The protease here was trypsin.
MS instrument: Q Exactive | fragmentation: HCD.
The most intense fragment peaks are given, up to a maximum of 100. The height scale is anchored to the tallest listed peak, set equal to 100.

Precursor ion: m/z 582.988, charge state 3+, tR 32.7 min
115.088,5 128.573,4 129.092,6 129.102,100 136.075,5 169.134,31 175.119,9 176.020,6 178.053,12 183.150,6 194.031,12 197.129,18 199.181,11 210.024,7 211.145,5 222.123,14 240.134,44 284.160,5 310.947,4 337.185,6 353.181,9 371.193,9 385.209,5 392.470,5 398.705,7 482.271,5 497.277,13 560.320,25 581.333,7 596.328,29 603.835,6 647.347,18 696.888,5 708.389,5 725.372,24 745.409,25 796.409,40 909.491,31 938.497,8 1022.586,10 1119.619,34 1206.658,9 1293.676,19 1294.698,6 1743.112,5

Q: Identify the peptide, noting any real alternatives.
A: EKPVSSPILAEGHQVR, probability 99%

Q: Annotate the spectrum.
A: int PV-CO = 169.134, y1 = 175.119, int PI-CO = 183.150, int PV = 197.129, int PI = 211.145, b2-H2O = 240.134, int PVS = 284.160, b3-H2O = 337.185, int PVSS = 371.193, int SSPI = 385.209, y7^2+ = 398.705, y14^3+ = 497.277, y10^2+ = 560.320, int PVSSPI = 581.333, y5 = 596.328, y11^2+ = 603.835, y12^2+ = 647.347, y13^2+ = 696.888, b7 = 725.372, y14^2+ = 745.409, y7 = 796.409, y8 = 909.491, b10 = 1022.586, y10 = 1119.619, y11 = 1206.658, y12 = 1293.676